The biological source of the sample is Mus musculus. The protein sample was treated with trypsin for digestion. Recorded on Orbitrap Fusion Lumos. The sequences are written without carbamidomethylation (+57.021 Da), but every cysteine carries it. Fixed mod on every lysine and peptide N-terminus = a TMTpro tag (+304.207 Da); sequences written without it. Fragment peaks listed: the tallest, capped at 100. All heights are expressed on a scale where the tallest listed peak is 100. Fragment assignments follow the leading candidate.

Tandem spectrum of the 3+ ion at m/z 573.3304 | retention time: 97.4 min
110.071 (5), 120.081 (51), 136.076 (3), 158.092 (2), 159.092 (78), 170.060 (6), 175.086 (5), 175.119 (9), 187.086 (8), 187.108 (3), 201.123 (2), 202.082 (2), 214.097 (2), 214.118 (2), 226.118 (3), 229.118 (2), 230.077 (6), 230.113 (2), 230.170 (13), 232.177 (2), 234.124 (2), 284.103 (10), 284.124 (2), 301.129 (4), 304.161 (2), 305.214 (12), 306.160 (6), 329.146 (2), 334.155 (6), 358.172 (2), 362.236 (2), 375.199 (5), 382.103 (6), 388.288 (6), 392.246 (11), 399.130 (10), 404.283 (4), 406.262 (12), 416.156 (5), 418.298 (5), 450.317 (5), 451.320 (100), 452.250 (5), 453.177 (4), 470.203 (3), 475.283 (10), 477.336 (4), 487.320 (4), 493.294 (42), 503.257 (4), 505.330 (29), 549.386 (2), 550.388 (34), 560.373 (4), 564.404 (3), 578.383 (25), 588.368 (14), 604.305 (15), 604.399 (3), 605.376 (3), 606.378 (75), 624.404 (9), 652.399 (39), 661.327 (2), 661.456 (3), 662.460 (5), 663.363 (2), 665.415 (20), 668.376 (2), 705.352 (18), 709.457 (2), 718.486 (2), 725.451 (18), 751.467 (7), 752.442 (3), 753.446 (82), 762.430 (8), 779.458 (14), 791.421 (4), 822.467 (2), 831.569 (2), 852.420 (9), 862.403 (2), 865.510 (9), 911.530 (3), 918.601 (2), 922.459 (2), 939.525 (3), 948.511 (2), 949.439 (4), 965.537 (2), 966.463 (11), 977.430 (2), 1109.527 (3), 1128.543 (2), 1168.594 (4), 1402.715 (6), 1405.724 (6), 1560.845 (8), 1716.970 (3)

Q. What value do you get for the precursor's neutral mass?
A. Neutral mass: 1716.969 Da; formula: (m/z − 1.00728) × 3.

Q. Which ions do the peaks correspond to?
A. 451.320 -> y1 | 550.388 -> y2 | 665.415 -> y3 | 779.458 -> y4 | 965.537 -> y5 | 406.262 -> b1 | 493.294 -> b2 | 606.378 -> b3 | 753.446 -> b4 | 939.525 -> b5 | 1168.594 -> b7 | 762.430 -> y4-NH3 | 948.511 -> y5-NH3 | 475.283 -> b2-H2O | 588.368 -> b3-H2O | 578.383 -> a3 | 725.451 -> a4 | 911.530 -> a5 | 201.123 -> SI internal | 202.082 -> ND-CO internal | 230.077 -> ND internal | 301.129 -> WN internal | 306.160 -> FW-CO internal | 329.146 -> NDV internal | 334.155 -> FW internal | 416.156 -> WND internal | 120.081 -> imm. F | 159.092 -> imm. W | 305.214 -> intact tag

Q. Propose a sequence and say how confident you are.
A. TSIFWNDVK
How sure: 0.99